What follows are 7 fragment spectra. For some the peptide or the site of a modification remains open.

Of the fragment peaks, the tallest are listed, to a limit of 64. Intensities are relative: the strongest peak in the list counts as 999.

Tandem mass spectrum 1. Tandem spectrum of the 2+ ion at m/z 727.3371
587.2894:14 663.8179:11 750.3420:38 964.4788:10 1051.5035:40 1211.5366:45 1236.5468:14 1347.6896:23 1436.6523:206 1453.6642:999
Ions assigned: y6 750.3420, y7 964.4788, y8 1051.5035, y9 1211.5366, precursor 1453.6642
Candidate sequences:
- ELC[+57.0215]SK[+86.0368]YTSHDK (low)

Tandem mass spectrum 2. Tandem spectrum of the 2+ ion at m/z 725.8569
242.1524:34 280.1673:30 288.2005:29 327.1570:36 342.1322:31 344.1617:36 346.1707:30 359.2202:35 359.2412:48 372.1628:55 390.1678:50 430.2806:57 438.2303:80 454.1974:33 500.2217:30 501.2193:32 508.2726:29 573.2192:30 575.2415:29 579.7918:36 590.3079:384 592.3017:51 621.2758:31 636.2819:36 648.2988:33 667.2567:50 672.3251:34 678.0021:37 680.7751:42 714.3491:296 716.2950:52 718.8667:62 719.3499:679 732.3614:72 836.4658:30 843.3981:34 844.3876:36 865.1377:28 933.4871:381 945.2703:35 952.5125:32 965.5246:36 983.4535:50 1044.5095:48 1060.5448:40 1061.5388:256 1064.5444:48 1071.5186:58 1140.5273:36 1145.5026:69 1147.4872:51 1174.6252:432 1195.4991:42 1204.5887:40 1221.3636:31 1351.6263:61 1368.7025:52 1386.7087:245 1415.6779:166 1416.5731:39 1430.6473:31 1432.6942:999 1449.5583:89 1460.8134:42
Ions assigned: internal IQ 242.1524, y2 288.2005, y3 359.2412, b3-H2O 372.1628, b3 390.1678, y4 430.2806, b4-H2O 500.2217, y5 590.3079, b5-H2O 714.3491, y6 719.3499, b5 732.3614, b6-H2O 843.3981, b6-NH3 844.3876, y7 933.4871, y8-NH3 1044.5095, y8 1061.5388, b9-H2O 1145.5026, y9 1174.6252
Candidate sequences:
- EM[+15.9949]IQK[+86.0368]EC[+57.0215]AAIR (fairly high)
Protein match: AP-1 complex subunit gamma-1 (Ap1g1, P22892)
Stretches of unproven order: E1-M2, I10-R11

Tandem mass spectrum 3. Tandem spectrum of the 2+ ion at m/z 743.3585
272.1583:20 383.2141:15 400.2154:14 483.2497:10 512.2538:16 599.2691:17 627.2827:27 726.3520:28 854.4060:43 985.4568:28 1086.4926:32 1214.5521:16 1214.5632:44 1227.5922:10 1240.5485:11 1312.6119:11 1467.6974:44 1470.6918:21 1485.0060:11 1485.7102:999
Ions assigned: b2 272.1583, y3 383.2141, b3 400.2154, b4-H2O 483.2497, y4 512.2538, y10-NH3^2 599.2691, y5 627.2827, y6 726.3520, y7 854.4060, y8 985.4568, y9 1086.4926, y10 1214.5632, b10 1240.5485, precursor 1485.7102
Candidate sequences:
- GK[+86.0368]QTMQVDEHAR (fairly high)
Protein match: 3-ketoacyl-CoA thiolase, mitochondrial (Acaa2, Q8BWT1)
Stretches of unproven order: G1-K2, A11-R12

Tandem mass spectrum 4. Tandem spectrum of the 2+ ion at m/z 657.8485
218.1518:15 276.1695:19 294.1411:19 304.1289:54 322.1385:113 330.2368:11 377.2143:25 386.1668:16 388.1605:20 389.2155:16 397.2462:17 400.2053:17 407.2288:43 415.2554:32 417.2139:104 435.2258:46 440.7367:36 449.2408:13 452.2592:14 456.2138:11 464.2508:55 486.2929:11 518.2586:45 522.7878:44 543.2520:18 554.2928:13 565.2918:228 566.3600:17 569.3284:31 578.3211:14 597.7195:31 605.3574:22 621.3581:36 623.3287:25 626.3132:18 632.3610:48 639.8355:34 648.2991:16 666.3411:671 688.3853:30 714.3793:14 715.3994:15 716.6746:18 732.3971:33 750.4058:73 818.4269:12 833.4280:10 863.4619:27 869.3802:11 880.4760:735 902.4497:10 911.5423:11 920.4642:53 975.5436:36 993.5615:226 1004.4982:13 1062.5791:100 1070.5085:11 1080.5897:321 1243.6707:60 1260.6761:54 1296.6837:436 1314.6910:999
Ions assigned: y2 276.1695, a3 294.1411, b3-H2O 304.1289, b3 322.1385, y3 377.2143, internal SIK[+86.0368]-H2O 397.2462, a4 407.2288, internal SIK[+86.0368] 415.2554, b4-H2O 417.2139, b4 435.2258, y7^2 440.7367, y4 464.2508, y5 565.2918, internal YSIK[+86.0368] 578.3211, y6 666.3411, b6-H2O 732.3971, b6 750.4058, b7-H2O 833.4280, y7-NH3 863.4619, y7 880.4760, b8-H2O 920.4642, y8-H2O 975.5436, y8 993.5615, y9-H2O 1062.5791, y9 1080.5897, y10 1243.6707, precursor 1314.6910
Candidate sequences:
- AYSIK[+86.0368]TTSTTR (fairly high)
Protein match: Keratin, type II cytoskeletal 7 (Krt7, Q9DCV7)
Stretches of unproven order: T10-R11

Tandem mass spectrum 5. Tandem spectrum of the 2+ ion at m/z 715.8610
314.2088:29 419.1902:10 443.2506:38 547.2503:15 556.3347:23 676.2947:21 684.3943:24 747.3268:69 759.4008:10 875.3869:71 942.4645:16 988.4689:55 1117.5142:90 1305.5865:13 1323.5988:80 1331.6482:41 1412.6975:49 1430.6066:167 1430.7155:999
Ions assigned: b2 314.2088, y3 419.1902, b3 443.2506, y4 547.2503, b4 556.3347, y5 676.2947, b5 684.3943, y6 747.3268, y7 875.3869, y8 988.4689, y9 1117.5142, y10 1331.6482, precursor 1430.7155
Candidate sequences:
- VK[+86.0368]ELQAEQEDR (fairly high)
Protein match: Vigilin (Hdlbp, Q8VDJ3)
Stretches of unproven order: E9-R11

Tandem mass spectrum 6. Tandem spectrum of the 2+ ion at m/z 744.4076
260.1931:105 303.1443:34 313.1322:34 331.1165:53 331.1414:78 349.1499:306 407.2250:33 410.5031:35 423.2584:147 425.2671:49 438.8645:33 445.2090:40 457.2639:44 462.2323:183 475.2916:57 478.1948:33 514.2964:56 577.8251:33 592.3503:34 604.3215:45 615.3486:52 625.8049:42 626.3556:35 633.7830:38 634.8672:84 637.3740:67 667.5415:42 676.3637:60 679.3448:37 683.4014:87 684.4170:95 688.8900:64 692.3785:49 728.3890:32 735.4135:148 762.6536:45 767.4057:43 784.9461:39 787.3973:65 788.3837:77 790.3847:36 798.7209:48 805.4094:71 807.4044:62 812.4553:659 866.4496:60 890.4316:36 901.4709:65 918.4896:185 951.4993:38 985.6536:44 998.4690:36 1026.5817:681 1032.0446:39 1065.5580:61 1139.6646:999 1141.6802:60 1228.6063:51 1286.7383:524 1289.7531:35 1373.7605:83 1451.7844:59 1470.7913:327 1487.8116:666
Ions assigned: y2 260.1931, b3-H2O 331.1414, b3 349.1499, y3 423.2584, b4-NH3 445.2090, internal LK[+86.0368]E 457.2639, b4 462.2323, internal FLK[+86.0368] 475.2916, y9-H2O^2 634.8672, b5 676.3637, y5 683.4014, precursor-H2O^2 735.4135, b6-H2O 787.3973, b6-NH3 788.3837, b6 805.4094, y6 812.4553, b7-NH3 901.4709, b7 918.4896, y7 1026.5817, b8 1065.5580, y8 1139.6646, b9 1228.6063, y9 1286.7383, y10 1373.7605, precursor 1487.8116
Candidate sequences:
- NSFLK[+86.0368]EIFYLK (fairly high)
Protein match: Interferon-inducible GTPase 1 (Iigp1, Q9QZ85)
Stretches of unproven order: L10-K11

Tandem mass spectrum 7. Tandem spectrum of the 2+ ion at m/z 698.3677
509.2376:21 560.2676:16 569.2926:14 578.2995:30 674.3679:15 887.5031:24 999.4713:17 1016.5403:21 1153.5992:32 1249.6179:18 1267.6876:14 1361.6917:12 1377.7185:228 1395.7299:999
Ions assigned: b4 509.2376, b8-NH3^2 560.2676, y6 887.5031, b7 999.4713, y7 1016.5403, y8 1153.5992, b9 1249.6179, precursor 1395.7299
Candidate sequences:
- ELHEK[+86.0368]FEHLK (very low)

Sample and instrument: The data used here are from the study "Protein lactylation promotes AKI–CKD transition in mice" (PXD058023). The sample is from Mus musculus. Protease used: trypsin. MS instrument: timsTOF Pro. Peaks come from MaxQuant's processed lists, in which most multiply charged fragments are given as 1+.